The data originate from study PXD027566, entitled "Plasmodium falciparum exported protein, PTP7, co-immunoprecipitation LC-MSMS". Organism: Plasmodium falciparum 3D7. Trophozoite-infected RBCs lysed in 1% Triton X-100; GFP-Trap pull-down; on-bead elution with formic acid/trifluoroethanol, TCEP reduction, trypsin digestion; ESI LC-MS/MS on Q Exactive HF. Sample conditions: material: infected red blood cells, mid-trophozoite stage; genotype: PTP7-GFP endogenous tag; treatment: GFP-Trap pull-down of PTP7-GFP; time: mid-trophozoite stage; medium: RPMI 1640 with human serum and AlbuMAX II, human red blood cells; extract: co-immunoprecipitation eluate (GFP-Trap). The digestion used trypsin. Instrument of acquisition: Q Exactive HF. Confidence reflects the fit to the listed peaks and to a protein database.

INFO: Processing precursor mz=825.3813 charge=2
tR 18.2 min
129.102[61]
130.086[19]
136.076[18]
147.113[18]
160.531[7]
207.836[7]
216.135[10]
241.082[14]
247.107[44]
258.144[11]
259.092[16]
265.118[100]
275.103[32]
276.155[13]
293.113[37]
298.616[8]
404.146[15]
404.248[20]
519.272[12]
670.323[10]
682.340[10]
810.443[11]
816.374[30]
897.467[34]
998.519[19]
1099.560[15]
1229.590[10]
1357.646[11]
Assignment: EYEETTSKYDKEK
Match probability: 0.99
Elemental formula: C71H108N16O29
Calculated mass: 1648.7468 Da
Precursor error: +0.7 ppm
Backbone bonds with an ion: 10 of 12
Protein: 60 kDa chaperonin (PF3D7_1232100, Q8I0V3)
Residues: 428-440
Ion assignments:
129.102: y1-H2O
130.086: y1-NH3
136.076: immonium Y
147.113: y1
216.135: internal SK
241.082: internal EE-H2O
258.144: y2-H2O
259.092: internal EE
265.118: a2
275.103: b2-H2O
276.155: y2
293.113: b2
404.146: b3-H2O
404.248: y3
519.272: y4
670.323: y11-H2O 2+
682.340: y5
810.443: y6
816.374: prec-H2O 2+
897.467: y7
998.519: y8
1099.560: y9
1357.646: y11